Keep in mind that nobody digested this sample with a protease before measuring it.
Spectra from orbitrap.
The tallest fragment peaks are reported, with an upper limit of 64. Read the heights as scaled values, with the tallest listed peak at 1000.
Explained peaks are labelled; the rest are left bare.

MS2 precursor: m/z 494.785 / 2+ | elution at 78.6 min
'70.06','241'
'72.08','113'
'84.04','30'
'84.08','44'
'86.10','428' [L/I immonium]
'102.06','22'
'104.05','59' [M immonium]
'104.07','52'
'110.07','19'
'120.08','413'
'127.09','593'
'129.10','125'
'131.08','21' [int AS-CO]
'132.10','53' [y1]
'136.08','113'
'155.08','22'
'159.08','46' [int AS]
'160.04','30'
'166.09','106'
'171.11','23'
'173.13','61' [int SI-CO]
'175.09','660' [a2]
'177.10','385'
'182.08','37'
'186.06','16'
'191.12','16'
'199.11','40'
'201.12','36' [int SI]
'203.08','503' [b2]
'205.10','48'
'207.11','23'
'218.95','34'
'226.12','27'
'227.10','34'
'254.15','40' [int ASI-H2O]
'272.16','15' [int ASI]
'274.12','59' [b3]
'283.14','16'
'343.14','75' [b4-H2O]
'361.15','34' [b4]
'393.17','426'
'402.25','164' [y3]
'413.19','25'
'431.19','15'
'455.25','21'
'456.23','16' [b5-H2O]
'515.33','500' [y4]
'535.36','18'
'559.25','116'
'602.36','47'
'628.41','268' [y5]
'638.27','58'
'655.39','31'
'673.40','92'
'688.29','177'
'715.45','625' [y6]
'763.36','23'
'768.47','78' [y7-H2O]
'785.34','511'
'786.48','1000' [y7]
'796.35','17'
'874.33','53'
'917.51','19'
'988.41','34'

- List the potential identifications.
  AMASIINRL
Confidence in the match: very strong

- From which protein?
  Dedicator of cytokinesis protein 7 (DOCK7, Q96N67), residues 820 to 828.

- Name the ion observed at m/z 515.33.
  The annotation at m/z 515.33 is y4, which stands for the last 4 residues (INRL), charge 1+.

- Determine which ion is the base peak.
  The peak at m/z 786.48 is assigned to y7, which represents the last 7 residues (ASIINRL), charge 1+.

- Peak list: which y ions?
  y1, y3, y4, y5, y6 and y7.